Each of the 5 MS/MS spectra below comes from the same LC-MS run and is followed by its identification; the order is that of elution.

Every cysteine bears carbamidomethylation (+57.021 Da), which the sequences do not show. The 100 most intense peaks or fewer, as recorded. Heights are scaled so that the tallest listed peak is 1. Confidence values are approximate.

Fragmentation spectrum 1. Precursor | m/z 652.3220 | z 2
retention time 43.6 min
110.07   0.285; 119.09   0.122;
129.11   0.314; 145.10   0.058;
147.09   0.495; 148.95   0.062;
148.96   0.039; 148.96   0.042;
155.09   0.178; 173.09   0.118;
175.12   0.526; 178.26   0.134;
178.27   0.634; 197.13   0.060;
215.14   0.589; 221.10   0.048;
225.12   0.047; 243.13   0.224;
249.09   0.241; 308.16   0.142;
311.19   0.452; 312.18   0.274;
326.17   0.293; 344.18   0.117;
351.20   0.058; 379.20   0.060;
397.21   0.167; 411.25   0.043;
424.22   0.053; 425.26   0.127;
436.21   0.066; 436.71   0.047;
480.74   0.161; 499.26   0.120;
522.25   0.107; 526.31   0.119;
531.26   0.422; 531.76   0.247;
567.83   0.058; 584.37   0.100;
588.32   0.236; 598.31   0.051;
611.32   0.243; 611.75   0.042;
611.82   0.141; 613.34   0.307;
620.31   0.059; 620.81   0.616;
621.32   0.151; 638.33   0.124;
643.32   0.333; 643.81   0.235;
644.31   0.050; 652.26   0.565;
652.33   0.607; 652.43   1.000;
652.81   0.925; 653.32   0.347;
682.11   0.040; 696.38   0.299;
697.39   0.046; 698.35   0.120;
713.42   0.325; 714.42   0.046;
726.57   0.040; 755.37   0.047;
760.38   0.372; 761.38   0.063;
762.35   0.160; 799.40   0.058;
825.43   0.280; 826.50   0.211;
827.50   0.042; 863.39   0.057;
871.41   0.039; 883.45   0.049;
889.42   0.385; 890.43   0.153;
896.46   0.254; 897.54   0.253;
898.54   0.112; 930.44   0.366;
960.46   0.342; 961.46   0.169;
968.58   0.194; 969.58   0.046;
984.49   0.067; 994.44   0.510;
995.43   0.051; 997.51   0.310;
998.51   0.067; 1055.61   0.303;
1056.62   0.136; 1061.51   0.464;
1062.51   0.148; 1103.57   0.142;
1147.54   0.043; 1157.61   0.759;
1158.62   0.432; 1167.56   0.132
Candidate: ELTAEM[Oxidation]STLHR [confident, 99%]
Fragment assignments:
H immonium 110.07
y1 175.12
a2 215.14
b2-H2O 225.12
b2 243.13
y2 312.18
b3-H2O 326.17
b3 344.18
b4-H2O 397.21
y3 425.26
y7-H2O++ 436.21
y7-H2O++ M+1 436.71
y8++ 480.74
y9-CH4SO++ 499.26
y9-H2O++ 522.25
y4 526.31
y9++ 531.26
y9++ M+1 531.76
y5 613.34
p-H2O++ 643.32
p-NH3++ 643.81
p-NH3++ M+1 644.31
y6-CH4SO 696.38
y6-CH4SO M+1 697.39
y6 760.38
y6 M+1 761.38
y7-CH4SO 825.43
y7-H2O 871.41
y7 889.42
y7 M+1 890.43
y8-CH4SO 896.46
y8 960.46
y8 M+1 961.46
y9-CH4SO 997.51
y9-CH4SO M+1 998.51
y9 1061.51
y9 M+1 1062.51

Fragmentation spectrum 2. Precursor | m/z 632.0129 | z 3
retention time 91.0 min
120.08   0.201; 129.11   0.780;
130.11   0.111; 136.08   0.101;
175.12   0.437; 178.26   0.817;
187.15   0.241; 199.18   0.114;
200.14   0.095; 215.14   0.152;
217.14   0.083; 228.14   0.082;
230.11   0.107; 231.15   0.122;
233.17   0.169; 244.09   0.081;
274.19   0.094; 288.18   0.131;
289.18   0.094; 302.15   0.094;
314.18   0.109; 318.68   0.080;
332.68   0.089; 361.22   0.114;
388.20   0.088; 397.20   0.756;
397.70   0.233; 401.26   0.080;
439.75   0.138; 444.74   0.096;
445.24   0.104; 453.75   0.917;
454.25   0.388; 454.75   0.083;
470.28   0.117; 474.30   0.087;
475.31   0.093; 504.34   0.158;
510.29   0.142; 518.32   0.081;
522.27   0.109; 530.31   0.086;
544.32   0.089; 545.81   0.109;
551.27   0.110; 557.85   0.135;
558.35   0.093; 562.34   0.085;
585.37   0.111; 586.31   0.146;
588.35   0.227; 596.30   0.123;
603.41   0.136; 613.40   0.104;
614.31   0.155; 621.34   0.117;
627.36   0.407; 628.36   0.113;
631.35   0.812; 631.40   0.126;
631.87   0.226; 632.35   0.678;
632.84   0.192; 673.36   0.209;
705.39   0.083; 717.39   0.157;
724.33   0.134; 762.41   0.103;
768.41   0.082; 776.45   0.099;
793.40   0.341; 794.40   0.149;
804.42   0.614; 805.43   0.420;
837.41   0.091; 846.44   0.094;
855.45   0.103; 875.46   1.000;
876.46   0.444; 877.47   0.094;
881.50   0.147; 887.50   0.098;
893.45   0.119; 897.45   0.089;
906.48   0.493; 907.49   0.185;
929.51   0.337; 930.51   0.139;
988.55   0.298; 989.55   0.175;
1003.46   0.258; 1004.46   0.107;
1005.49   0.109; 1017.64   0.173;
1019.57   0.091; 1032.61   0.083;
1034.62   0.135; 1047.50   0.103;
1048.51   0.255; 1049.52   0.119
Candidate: QRHEIELIASENIVSR [confident, 99%]
Fragment assignments:
y1 175.12
b5++ 332.68
y3 361.22
b6-H2O++ 388.20
b6++ 397.20
b6++ M+1 397.70
b7-H2O++ 444.74
b7-NH3++ 445.24
b7++ 453.75
b7++ M+1 454.25
b7++ M+2 454.75
y4 474.30
b8++ 510.29
b9++ 545.81
b4 551.27
y5 588.35
y6 717.39
b6 793.40
b6 M+1 794.40
y7 804.42
y7 M+1 805.43
y8 875.46
y8 M+1 876.46
y8 M+2 877.47
b7 906.48
b7 M+1 907.49
y9 988.55
y9 M+1 989.55
b8 1019.57

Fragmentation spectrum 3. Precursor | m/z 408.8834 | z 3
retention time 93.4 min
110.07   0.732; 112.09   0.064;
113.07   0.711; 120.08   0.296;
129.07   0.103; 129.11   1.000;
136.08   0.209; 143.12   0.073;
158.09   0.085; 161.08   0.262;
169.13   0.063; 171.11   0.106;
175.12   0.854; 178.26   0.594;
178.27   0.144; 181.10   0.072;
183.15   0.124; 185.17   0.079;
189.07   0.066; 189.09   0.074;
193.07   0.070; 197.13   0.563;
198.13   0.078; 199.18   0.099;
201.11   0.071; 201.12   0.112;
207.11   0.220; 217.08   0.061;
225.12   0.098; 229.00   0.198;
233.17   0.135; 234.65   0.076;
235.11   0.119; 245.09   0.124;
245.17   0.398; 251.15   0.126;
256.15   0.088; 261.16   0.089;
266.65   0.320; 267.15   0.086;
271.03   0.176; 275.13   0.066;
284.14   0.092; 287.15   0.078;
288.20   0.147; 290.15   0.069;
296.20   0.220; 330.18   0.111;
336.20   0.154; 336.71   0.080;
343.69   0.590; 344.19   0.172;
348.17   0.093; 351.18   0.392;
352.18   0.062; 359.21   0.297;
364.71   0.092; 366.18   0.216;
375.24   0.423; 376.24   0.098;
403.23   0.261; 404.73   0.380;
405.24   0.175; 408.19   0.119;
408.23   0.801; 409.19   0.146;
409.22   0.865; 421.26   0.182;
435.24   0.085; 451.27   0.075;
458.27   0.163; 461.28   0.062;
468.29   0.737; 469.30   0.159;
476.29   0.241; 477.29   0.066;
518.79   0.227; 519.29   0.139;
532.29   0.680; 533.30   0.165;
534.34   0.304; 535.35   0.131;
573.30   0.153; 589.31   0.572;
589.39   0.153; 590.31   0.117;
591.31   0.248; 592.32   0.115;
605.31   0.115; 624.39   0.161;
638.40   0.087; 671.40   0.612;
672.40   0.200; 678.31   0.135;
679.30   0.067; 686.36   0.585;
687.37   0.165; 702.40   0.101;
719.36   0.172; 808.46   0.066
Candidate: GMDLHHLFVR [confident, 99%]
Fragment assignments:
H immonium 110.07
R-NH3 immonium 112.09
F immonium 120.08
y1-NH3 158.09
a2 161.08
y1 175.12
b2 189.07
y5++ 336.20
y5++ M+1 336.71
DLH internal 366.18
y6++ 404.73
y6++ M+1 405.24
y3 421.26
y7++ 461.28
y8++ 518.79
y8++ M+1 519.29
y4 534.34
y4 M+1 535.35
y5 671.40
y5 M+1 672.40
y6 808.46

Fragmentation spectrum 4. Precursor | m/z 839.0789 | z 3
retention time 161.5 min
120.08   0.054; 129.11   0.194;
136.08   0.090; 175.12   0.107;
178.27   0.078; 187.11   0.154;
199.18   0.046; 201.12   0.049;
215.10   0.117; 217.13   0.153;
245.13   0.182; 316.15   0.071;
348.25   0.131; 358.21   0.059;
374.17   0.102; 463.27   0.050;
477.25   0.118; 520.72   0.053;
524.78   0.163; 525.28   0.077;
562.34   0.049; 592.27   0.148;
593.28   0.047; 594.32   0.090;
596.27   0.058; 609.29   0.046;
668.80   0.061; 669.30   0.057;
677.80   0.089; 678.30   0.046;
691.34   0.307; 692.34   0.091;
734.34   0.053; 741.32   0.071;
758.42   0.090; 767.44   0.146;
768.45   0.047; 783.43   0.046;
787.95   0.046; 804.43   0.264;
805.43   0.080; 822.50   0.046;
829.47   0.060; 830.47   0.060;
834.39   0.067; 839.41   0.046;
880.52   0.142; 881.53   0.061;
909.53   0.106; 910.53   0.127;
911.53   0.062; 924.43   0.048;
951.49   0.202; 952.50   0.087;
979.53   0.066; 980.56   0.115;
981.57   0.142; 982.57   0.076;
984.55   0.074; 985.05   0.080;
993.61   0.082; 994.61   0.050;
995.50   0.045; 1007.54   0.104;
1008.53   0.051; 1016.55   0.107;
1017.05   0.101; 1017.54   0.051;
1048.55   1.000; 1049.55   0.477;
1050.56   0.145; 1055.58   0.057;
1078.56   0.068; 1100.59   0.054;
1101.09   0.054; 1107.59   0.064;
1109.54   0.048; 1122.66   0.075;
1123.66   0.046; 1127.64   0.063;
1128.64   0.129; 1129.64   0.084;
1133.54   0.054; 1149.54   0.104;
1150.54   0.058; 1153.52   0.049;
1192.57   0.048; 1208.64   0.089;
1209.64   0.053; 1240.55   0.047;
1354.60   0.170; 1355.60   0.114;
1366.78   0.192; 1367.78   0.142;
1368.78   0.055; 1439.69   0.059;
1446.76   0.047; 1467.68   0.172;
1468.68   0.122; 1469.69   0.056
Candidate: YPDLDHPSDISNLPFIVDTNSR [confident, 99%]
Fragment assignments:
F immonium 120.08
Y immonium 136.08
y1 175.12
SDI internal 316.15
LPF internal 358.21
y4 477.25
b9++ 520.72
y9++ 524.78
y9++ M+1 525.28
y5 592.27
y5 M+1 593.28
b12-H2O++ 668.80
b12-H2O++ M+1 669.30
b12++ 677.80
b12++ M+1 678.30
y6 691.34
y6 M+1 692.34
b13++ 734.34
b6 741.32
y7 804.43
y7 M+1 805.43
y8 951.49
y8 M+1 952.50
y9 1048.55
y9 M+1 1049.55
y9 M+2 1050.56
b10 1153.52
b11 1240.55
b12 1354.60
b12 M+1 1355.60
a13 1439.69
b13 1467.68
b13 M+1 1468.68
b13 M+2 1469.69

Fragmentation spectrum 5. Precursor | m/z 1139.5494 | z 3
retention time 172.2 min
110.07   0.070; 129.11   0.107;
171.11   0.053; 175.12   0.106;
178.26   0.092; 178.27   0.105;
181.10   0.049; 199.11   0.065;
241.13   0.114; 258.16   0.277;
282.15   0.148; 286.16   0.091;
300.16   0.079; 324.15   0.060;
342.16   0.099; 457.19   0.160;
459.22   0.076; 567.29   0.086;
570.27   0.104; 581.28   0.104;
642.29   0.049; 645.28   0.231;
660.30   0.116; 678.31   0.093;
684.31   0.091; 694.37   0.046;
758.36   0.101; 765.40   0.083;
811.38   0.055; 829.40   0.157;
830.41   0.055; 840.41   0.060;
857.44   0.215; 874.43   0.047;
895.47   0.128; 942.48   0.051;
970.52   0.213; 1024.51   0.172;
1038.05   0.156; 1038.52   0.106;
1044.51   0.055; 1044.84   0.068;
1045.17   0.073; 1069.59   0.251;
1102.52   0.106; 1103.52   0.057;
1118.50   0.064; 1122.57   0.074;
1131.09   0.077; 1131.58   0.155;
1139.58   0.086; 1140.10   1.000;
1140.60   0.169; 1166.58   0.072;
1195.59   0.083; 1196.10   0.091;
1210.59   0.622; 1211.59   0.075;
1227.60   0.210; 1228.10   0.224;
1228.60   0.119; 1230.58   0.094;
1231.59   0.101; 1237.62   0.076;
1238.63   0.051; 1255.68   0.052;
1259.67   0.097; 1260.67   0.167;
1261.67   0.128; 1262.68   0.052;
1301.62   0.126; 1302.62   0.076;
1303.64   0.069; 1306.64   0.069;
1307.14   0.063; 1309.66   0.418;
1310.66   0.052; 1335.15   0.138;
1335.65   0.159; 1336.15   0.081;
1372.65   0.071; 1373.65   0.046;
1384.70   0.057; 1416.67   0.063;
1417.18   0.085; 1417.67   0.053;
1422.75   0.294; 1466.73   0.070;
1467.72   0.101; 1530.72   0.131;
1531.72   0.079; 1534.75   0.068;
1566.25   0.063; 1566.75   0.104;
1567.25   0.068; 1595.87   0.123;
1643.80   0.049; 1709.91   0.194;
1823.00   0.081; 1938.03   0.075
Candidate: WVPTTYGGTPVDEIQELGTAAQCIAIGEHM[Oxidation]R [confident, 99%]
Fragment assignments:
H immonium 110.07
y1 175.12
a2 258.16
PTT-H2O internal 282.15
b2 286.16
PTT internal 300.16
y3 459.22
b5-H2O 567.29
y5-CH4SO 581.28
y5 645.28
y12-NH3++ 678.31
y6-CH4SO 694.37
y6 758.36
y7-CH4SO 765.40
y7-H2O 811.38
y7 829.40
y7 M+1 830.41
y8 942.48
y9-CH4SO 1038.52
y29+++ 1044.51
y29+++ M+1 1044.84
y29+++ M+2 1045.17
y9 1102.52
y9 M+1 1103.52
y10-CH4SO 1166.58
y22-CH4SO++ 1195.59
y22-CH4SO++ M+1 1196.10
y22++ 1227.60
y22++ M+1 1228.10
y22++ M+2 1228.60
y10 1230.58
y10 M+1 1231.59
y11-CH4SO 1237.62
y11-CH4SO M+1 1238.63
y11 1301.62
y11 M+1 1302.62
y11 M+2 1303.64
y24++ 1306.64
y24++ M+1 1307.14
y25++ 1335.15
y25++ M+1 1335.65
y25++ M+2 1336.15
y12 1372.65
y12 M+1 1373.65
y26++ 1416.67
y26++ M+1 1417.18
y26++ M+2 1417.67
y14-CH4SO 1466.73
y14 1530.72
y14 M+1 1531.72
y29++ 1566.25
y29++ M+1 1566.75
y29++ M+2 1567.25
y15 1643.80

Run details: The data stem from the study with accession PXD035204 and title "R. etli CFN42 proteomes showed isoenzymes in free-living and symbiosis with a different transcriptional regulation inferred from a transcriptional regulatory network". Sample source (organism): Rhizobium etli CFN 42. Sample conditions: strain: CFN42; material: bacteroids from root nodules; setting: symbiosis with Phaseolus vulgaris; time: 18 days post-inoculation. Peptides were produced with trypsin as the protease. Spectra were recorded on LTQ using HCD fragmentation.